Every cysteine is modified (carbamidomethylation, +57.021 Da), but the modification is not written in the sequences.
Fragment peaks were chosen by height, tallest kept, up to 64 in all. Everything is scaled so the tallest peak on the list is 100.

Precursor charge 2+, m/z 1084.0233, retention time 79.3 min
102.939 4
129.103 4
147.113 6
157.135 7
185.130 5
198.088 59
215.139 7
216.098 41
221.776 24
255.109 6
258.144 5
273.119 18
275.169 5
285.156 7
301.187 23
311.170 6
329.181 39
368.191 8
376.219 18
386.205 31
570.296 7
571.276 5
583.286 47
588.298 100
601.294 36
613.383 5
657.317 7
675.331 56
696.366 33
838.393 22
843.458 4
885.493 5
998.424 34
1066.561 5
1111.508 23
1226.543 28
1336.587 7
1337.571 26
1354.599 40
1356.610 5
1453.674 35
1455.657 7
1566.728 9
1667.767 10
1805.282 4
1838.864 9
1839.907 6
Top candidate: [Carbamyl]-TAIGNTLVQDICYSPDTQK
Chance of being right: 0.99
Next best: none in contention
Modified residues: carbamylation on the N-terminus; Monoisotopic mass: 2166.0263 Da; Matched intensity: 89%; Neutral mass: 2166.032 Da; Residues the ladder does not order: T1-A2, N5-T6, P15-D16
Interpreted peaks: 588.298 is y5, 198.088 is b2-H2O, 675.331 is y6, 583.286 is b6-H2O, 216.098 is b2, 1354.599 is y11, 329.181 is b3, 601.294 is b6, 1453.674 is y12, 998.424 is y8, 696.366 is b7-H2O, 386.205 is b4, 1226.543 is y10, 1337.571 is y11-NH3, 1111.508 is y9, 301.187 is a3, 838.393 is y7, 273.119 is int. GNT, 376.219 is y3, 1838.864 is y16, 368.191 is b4-H2O, 1336.587 is y11-H2O, 285.156 is int. IGN, 657.317 is y6-H2O, 157.135 is int. AI-CO, 215.139 is int. TL, 147.113 is y1, 255.109 is int. GNT-H2O, 311.170 is b3-H2O, 185.130 is int. AI, 571.276 is y5-NH3, 258.144 is y2-NH3, 275.169 is y2, 129.103 is y1-H2O

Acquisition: In terms of species, the sample is from Homo sapiens. The sample: material: liver tissue; method: LC-MS/MS, Q Exactive HF. Proteolytic enzyme: trypsin. Frag. method: HCD.